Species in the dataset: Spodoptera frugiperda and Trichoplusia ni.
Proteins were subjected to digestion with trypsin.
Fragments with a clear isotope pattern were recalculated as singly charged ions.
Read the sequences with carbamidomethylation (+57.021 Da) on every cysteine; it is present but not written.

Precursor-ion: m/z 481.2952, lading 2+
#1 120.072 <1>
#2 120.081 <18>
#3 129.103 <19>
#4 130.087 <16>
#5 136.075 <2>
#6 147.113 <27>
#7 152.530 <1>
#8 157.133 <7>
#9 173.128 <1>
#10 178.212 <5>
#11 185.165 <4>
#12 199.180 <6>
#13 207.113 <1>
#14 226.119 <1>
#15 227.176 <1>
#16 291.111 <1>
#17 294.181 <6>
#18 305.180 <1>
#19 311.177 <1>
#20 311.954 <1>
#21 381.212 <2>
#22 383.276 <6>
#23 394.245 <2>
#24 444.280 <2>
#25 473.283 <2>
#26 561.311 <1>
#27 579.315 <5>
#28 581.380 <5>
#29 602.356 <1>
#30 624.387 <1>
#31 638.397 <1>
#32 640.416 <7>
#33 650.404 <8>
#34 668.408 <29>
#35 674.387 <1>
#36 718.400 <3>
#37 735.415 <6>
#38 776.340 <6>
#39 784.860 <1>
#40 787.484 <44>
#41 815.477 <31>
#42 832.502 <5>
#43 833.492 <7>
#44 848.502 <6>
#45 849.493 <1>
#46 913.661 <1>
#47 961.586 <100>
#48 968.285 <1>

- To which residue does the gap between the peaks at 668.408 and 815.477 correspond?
  The step is 147.069; phenylalanine (F) has residue mass 147.068 and matches it.

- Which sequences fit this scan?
  LLRPTSFK
Chance of being right: 0.99
Also possible: none found

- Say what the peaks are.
  120.081 [imm. F]; 129.103 [y1-H2O]; 130.087 [y1-NH3]; 147.113 [y1]; 199.180 [a2]; 227.176 [b2]; 294.181 [y2]; 381.212 [y3]; 383.276 [b3]; 579.315 [y5]; 581.380 [b5]; 640.416 [a6]; 650.404 [b6-H2O]; 668.408 [b6]; 735.415 [y6]; 787.484 [a7]; 815.477 [b7]; 848.502 [y7]; 961.586 [precursor]

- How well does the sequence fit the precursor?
  The calculated m/z is 481.2951, so the error is +0.2 ppm.

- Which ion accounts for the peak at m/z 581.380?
  mz=581.380; ion=b5; description=the first 5 residues (LLRPT), charge 1+

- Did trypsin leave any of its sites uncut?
  There are none.